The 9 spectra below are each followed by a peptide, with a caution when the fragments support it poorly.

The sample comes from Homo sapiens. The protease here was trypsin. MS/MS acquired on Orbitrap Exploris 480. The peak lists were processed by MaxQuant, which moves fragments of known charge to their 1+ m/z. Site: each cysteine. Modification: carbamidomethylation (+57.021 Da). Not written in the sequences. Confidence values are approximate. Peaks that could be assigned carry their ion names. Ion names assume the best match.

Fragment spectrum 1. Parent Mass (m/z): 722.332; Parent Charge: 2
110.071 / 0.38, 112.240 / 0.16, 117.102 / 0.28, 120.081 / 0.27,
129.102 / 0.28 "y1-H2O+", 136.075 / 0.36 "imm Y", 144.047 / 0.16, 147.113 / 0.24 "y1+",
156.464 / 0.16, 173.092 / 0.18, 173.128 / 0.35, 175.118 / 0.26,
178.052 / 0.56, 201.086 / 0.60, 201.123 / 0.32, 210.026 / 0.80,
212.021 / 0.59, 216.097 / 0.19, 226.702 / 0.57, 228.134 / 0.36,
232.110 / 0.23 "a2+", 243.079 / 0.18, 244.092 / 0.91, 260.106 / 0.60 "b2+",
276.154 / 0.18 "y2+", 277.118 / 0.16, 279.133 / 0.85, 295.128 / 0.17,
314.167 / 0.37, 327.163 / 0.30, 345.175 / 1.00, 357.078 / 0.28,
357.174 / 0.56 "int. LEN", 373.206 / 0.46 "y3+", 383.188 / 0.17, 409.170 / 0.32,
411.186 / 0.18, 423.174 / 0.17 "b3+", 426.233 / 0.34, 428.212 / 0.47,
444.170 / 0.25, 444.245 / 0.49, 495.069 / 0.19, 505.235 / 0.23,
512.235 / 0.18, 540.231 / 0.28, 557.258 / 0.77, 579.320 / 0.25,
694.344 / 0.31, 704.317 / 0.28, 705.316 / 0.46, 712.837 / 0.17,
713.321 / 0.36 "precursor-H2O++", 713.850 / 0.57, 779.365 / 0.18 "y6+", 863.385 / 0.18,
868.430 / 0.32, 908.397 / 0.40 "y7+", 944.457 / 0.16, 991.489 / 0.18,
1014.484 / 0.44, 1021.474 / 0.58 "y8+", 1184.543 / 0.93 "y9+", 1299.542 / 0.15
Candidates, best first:
- VCYLENYEPEK: probable, 90%
Matched intensity: 24%
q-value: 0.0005
Taxon: Homo sapiens

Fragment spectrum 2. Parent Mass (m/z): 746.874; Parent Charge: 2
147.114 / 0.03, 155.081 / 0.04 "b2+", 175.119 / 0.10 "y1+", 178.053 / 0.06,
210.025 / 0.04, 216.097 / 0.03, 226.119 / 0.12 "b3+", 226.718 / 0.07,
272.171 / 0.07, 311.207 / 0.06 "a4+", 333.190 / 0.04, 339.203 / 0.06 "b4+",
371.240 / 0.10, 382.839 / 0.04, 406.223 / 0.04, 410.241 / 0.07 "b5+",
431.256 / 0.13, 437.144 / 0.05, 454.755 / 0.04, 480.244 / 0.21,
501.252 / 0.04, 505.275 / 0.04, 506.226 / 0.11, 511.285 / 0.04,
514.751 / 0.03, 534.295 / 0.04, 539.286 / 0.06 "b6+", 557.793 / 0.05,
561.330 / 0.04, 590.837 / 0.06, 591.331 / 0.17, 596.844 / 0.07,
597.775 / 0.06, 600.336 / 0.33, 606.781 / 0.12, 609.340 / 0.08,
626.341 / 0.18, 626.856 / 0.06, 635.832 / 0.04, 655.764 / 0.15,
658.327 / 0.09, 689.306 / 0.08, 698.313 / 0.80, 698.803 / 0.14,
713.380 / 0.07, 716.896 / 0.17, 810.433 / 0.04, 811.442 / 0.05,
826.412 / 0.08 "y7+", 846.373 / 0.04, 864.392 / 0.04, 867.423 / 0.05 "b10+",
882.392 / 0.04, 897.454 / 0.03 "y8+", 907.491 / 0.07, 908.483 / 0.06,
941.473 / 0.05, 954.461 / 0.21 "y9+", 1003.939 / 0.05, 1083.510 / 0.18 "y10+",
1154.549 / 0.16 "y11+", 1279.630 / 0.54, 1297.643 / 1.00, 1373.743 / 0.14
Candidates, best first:
- PGALAEGAAEPEPQR: confident, 99%
Matched intensity: 17%
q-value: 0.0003
Taxon: Homo sapiens

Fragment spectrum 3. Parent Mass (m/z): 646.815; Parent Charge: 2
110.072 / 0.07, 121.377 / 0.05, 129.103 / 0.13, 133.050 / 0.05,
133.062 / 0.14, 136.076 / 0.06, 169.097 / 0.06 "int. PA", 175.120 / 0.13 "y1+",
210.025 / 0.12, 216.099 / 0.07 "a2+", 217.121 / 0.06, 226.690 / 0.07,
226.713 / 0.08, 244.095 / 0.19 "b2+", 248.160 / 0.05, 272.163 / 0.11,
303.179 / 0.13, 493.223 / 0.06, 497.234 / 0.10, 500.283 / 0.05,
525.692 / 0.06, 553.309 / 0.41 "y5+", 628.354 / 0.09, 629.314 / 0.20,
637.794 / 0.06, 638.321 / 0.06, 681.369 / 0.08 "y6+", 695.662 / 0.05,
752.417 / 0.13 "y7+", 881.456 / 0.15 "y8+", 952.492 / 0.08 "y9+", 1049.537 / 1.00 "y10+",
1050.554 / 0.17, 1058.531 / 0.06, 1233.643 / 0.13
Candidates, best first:
- DQPAEAQPPSPR: confident, 99%
Matched intensity: 51%
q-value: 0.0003
Taxon: Homo sapiens

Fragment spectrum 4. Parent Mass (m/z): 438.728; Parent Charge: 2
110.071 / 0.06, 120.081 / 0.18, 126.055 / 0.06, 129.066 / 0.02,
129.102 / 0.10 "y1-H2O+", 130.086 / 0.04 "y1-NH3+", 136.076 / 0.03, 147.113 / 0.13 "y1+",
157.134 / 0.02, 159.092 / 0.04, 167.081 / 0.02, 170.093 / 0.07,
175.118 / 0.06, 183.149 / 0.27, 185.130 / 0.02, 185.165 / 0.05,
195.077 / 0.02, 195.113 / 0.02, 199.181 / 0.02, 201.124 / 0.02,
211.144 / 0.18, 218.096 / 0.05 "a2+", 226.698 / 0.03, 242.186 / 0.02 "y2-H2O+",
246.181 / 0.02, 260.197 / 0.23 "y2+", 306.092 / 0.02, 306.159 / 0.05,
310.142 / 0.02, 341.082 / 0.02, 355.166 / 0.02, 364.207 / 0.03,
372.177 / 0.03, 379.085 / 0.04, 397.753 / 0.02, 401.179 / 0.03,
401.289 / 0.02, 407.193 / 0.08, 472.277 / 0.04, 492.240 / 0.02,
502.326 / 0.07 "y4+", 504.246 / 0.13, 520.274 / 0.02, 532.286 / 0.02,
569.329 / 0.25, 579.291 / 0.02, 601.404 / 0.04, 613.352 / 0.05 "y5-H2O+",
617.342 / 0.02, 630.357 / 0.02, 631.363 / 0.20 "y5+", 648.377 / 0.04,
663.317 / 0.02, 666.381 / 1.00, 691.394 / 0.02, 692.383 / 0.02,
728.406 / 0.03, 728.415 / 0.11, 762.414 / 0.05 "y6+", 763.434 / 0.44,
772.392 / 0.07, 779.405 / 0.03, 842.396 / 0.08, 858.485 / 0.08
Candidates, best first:
- NMEELIK: confident, 99%
Matched intensity: 19%
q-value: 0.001
Taxon: Homo sapiens

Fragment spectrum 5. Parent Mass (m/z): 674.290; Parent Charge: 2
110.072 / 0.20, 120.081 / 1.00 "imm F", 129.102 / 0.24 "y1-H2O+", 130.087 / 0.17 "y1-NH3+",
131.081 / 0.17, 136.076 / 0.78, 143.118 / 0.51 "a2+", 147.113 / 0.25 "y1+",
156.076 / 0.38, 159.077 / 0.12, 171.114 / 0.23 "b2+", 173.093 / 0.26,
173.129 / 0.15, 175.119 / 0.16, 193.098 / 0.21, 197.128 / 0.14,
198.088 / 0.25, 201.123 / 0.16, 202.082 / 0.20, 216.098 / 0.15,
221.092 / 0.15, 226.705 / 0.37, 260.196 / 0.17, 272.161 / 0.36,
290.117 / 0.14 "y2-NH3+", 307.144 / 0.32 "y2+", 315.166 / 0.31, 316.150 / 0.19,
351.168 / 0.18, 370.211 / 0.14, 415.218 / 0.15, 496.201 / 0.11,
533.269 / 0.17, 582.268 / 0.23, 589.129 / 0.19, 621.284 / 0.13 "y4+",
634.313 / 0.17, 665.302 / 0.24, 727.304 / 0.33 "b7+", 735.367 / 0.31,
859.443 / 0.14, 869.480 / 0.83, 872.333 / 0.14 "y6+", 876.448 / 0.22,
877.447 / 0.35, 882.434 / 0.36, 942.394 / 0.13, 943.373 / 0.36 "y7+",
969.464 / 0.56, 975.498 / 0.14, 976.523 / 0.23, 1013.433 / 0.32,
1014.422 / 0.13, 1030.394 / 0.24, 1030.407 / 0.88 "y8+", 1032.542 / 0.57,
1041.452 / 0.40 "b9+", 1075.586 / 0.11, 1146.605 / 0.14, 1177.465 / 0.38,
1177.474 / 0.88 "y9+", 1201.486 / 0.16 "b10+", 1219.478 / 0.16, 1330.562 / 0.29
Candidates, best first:
- GLFSANDWQCK plus a sodium ion in place of a proton (+21.982 Da), site not determined: probable, 90%
Taxon: Homo sapiens

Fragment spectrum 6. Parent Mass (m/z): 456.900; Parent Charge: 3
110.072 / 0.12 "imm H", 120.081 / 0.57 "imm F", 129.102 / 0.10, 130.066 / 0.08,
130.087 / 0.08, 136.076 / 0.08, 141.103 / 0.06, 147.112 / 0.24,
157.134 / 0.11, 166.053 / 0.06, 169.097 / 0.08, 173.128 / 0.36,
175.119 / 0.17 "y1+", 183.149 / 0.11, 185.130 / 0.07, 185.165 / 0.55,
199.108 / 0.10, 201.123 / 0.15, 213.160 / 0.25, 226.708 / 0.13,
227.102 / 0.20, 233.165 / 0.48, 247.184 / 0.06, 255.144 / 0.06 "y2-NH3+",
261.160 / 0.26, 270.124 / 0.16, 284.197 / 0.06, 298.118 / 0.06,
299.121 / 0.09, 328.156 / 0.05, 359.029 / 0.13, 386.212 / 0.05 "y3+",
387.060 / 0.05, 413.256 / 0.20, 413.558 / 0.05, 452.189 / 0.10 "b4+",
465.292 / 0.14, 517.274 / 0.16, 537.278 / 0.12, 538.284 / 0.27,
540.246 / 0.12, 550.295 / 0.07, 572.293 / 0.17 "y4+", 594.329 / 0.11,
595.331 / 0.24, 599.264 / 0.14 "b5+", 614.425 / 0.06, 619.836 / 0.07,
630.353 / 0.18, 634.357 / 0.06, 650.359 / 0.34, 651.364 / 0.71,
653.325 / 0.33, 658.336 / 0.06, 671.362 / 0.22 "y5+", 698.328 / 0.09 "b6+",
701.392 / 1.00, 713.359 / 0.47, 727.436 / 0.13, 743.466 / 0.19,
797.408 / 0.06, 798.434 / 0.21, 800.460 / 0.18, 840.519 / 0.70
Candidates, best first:
- HANEFVVWNPR: likely, 80%

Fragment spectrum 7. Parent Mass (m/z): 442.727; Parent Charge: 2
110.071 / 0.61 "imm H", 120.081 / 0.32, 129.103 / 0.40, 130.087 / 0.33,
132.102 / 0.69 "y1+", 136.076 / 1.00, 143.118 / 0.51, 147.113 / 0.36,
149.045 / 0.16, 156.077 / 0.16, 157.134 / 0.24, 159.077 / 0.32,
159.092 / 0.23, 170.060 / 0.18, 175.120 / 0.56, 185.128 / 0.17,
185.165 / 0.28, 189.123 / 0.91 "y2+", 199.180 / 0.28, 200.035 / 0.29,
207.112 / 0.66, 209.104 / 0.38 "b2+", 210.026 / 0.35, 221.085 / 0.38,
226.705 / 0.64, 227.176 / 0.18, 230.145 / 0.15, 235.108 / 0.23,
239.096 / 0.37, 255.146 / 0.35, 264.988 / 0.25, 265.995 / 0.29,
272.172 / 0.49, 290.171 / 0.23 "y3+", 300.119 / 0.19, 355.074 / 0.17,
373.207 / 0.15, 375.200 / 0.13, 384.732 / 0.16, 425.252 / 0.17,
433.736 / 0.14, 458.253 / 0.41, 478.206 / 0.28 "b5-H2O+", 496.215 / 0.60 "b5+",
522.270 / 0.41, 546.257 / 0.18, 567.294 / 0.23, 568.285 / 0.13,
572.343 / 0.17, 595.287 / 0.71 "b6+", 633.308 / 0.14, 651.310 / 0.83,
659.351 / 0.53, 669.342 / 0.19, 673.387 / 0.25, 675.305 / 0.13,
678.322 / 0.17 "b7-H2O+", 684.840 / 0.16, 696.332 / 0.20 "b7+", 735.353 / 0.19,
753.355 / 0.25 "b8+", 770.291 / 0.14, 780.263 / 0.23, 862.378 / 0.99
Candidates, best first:
- AHESAVTGL: confident, 99%
Matched intensity: 23%
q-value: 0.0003
Taxon: Homo sapiens

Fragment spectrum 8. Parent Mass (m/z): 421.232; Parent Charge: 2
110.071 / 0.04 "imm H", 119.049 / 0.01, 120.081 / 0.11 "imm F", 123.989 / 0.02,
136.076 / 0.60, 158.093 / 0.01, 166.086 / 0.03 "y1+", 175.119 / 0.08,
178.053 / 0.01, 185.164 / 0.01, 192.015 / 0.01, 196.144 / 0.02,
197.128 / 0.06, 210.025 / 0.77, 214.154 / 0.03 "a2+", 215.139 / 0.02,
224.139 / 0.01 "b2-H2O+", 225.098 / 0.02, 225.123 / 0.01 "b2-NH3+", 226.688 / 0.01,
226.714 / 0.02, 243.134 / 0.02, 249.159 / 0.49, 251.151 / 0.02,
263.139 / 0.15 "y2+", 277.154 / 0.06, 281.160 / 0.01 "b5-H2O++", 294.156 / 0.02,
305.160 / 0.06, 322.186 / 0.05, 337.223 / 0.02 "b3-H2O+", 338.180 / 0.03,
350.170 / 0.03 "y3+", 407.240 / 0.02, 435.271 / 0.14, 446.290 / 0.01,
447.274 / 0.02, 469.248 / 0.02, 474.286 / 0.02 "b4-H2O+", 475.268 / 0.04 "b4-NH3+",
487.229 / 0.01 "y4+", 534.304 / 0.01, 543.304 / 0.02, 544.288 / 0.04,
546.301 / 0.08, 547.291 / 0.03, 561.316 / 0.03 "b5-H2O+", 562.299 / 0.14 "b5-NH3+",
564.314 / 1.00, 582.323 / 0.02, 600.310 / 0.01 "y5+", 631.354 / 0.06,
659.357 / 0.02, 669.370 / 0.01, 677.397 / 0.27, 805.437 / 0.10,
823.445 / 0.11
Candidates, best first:
- QLLHSPF: probable, 90%
Matched intensity: 14%
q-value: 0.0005
Taxon: Homo sapiens

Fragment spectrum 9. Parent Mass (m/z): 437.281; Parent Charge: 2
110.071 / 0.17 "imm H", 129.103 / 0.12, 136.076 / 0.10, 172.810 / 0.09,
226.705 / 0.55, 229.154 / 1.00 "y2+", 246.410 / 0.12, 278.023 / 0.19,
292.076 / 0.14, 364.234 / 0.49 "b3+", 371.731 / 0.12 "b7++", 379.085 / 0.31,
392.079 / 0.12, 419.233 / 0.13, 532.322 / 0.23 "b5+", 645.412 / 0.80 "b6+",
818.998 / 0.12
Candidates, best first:
- LLHPALPL: confident, 98%
Matched intensity: 58%
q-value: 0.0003
Taxon: Homo sapiens